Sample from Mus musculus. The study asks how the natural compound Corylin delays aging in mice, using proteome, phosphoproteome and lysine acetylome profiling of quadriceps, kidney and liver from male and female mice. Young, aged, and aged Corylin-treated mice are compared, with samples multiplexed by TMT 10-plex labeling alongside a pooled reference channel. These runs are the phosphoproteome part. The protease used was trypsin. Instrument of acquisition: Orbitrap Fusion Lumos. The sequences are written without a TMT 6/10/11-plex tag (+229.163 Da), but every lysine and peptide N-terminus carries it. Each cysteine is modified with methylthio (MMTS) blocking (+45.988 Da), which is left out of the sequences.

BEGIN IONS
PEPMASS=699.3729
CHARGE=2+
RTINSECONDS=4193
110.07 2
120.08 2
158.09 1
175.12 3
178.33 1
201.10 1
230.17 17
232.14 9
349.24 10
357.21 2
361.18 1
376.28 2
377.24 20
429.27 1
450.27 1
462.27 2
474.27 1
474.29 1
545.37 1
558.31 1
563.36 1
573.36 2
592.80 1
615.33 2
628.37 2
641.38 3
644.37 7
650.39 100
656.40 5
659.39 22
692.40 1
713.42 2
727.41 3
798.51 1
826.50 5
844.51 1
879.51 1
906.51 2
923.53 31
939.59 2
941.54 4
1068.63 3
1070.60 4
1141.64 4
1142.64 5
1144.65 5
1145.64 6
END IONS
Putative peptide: FPVT[Phospho]GLIEGR
Reliability: 0.99
PTMs: phosphorylation on T4 | Chemical formula: C58[13C]4H102N14[15N]O19P | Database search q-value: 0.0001 | Stretches of unproven order: G5-L6
Peaks accounted for:
  120.08 imm F
  158.09 y1-NH3
  175.12 y1
  230.17 cleaved tag
  232.14 y2
  349.24 a1
  361.18 y3
  377.24 b1
  462.27 y9-H3PO4 2+
  474.27 y4
  474.29 b2
  545.37 a3
  573.36 b3
  644.37 y6
  650.39 precursor-H3PO4 2+
  656.40 b4-H3PO4
  713.42 b5-H3PO4
  727.41 y7-H3PO4
  826.50 b6-H3PO4
  923.53 y9-H3PO4
  939.59 b7-H3PO4
  1068.63 b8-H3PO4